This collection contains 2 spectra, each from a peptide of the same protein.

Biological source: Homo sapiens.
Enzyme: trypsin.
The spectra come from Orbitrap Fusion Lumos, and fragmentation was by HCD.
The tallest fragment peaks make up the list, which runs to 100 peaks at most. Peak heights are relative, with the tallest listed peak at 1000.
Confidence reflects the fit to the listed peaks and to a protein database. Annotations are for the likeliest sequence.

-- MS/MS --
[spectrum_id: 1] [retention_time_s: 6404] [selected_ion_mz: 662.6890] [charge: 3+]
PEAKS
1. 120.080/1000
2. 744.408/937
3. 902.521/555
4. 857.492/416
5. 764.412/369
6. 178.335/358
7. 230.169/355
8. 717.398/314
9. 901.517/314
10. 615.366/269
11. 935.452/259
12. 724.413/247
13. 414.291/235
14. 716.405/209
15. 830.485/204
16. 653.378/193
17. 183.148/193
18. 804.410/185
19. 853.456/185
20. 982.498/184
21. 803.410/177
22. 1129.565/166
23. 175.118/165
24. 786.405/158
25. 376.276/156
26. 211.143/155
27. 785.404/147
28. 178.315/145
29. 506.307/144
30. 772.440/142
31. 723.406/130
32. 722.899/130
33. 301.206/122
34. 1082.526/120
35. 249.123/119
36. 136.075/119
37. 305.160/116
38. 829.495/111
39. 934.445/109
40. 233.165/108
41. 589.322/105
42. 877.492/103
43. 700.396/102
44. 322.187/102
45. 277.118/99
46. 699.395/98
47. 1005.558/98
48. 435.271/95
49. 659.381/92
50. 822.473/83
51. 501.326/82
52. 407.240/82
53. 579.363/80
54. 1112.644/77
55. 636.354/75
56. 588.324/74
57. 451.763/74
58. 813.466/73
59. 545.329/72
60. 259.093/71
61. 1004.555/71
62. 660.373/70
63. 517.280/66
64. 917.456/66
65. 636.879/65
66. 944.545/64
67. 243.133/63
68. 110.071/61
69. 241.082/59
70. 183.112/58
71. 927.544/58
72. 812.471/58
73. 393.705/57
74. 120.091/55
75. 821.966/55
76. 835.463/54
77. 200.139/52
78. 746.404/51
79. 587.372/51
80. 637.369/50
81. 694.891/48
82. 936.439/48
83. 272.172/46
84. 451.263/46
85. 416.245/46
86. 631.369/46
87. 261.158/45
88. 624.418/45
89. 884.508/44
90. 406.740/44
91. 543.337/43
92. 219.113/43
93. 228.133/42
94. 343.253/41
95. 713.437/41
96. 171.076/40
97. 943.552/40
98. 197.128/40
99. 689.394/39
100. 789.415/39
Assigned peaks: F immonium at 120.080; y1 at 175.118; intact tag at 230.169; b1 at 301.206; y2-17 at 305.160; y2 at 322.187; b2 at 414.291; y3 at 435.271; b3 at 501.326; y4 at 506.307; a4 at 587.372; b4 at 615.366; y5-17 at 636.354; y5 at 653.378; y6 at 724.413; b5 at 744.408; a6 at 829.495; y7 at 853.456; b6 at 857.492; y8 at 982.498; b7 at 1004.555; y9 at 1129.565
Best match: [TMT6plex]-AISNELFEEAFAIFR
How sure: high

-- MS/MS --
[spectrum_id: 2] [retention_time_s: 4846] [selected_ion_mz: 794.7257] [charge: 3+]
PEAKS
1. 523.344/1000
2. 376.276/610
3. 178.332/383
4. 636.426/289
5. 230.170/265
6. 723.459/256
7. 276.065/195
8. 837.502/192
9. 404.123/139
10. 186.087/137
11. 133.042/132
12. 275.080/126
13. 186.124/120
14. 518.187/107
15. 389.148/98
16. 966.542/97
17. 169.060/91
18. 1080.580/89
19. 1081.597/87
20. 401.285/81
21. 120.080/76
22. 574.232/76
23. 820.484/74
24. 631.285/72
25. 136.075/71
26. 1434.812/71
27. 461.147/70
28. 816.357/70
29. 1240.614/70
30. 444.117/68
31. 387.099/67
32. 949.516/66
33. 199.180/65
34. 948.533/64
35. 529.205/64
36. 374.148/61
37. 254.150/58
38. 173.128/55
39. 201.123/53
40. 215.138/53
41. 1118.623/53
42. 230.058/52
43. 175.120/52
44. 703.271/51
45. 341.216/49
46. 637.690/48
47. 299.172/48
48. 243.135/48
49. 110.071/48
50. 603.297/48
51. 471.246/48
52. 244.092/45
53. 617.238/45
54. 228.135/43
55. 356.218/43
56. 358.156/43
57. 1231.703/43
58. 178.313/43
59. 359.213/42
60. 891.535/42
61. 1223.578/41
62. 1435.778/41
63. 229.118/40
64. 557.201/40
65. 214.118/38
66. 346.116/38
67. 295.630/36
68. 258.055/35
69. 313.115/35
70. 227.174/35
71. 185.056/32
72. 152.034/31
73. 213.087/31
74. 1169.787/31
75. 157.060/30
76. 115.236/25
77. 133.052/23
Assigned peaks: F immonium at 120.080; C(cam) immonium at 133.042; b2-17 at 169.060; int. SL-28 at 173.128; b2 at 186.087; int. NV-28 at 186.124; int. LI-28 at 199.180; int. SL at 201.123; int. NV at 214.118; int. LE-28 at 215.138; int. LI at 227.174; int. IN at 228.135; int. DL at 229.118; intact tag at 230.170; int. LE at 243.135; int. NE at 244.092; int. C[Carbamidomethyl]N at 275.080; int. C[Carbamidomethyl]D at 276.065; int. LIN at 341.216; b3 at 346.116; int. LEL at 356.218; int. NVC[Carbamidomethyl] at 374.148; y1 at 376.276; int. C[Carbamidomethyl]DL at 389.148; int. QC[Carbamidomethyl]D at 404.123; b4-17 at 444.117; b4 at 461.147; int. DLEL at 471.246; int. C[Carbamidomethyl]DLE at 518.187; y2 at 523.344; b5-17 at 557.201; b5 at 574.232; y3 at 636.426; b6 at 703.271; y4 at 723.459; b7 at 816.357; y5-17 at 820.484; y5 at 837.502; y6-18 at 948.533; y6-17 at 949.516; y6 at 966.542; y7 at 1080.580; y8-17 at 1223.578; y8 at 1240.614
Best match: GQC[Carbamidomethyl]DLELINVC[Carbamidomethyl]NENSLFK[TMT6plex]
How sure: high

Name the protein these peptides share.
Clathrin heavy chain 1 (CLTC, Q00610).